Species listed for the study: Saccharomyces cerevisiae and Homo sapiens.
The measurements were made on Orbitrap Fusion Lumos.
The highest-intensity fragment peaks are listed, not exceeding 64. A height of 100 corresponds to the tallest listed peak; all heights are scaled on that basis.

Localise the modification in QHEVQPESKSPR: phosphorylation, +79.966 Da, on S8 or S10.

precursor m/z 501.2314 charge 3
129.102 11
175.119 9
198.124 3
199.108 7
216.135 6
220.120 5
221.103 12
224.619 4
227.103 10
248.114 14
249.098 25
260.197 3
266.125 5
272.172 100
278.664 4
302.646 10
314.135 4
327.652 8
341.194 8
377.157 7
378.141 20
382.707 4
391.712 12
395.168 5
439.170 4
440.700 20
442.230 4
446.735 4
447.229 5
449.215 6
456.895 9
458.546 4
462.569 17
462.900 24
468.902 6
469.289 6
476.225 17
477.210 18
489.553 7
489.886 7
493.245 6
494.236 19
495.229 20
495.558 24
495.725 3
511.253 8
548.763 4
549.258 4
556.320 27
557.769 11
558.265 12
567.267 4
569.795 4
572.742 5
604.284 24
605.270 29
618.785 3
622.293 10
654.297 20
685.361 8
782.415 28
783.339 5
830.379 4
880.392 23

y3 at 439.170 and y4 at 567.267: consistent with S10, not with S8. The residue carrying it is S10: QHEVQPESKS[+79.9663]PR.

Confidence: secure, 99%
Fragment annotation:
  175.119 y1
  272.172 y2
  439.170 y3
  567.267 y4
  654.297 y5
  327.652 y5++
  783.339 y6
  880.392 y7
  440.700 y7++
  618.785 y10++
  458.546 y11+++
  266.125 b2
  395.168 b3
  494.236 b4
  622.293 b5
  341.194 y3-H3PO4
  469.289 y4-H3PO4
  549.258 y4-H2O
  556.320 y5-H3PO4
  278.664 y5-H3PO4++
  685.361 y6-H3PO4
  782.415 y7-H3PO4
  391.712 y7-H3PO4++
  495.725 y8-H2O++
  569.795 y10-H3PO4++
  248.114 b2-H2O
  249.098 b2-NH3
  377.157 b3-H2O
  378.141 b3-NH3
  476.225 b4-H2O
  477.210 b4-NH3
  604.284 b5-H2O
  605.270 b5-NH3
  302.646 b5-H2O++
  830.379 b7-H2O
  495.229 p-H2O+++
  495.558 p-NH3+++
  198.124 internal SK-H2O
  199.108 internal PE-CO
  216.135 internal SK
  227.103 internal PE
  314.135 internal PES
  442.230 internal PESK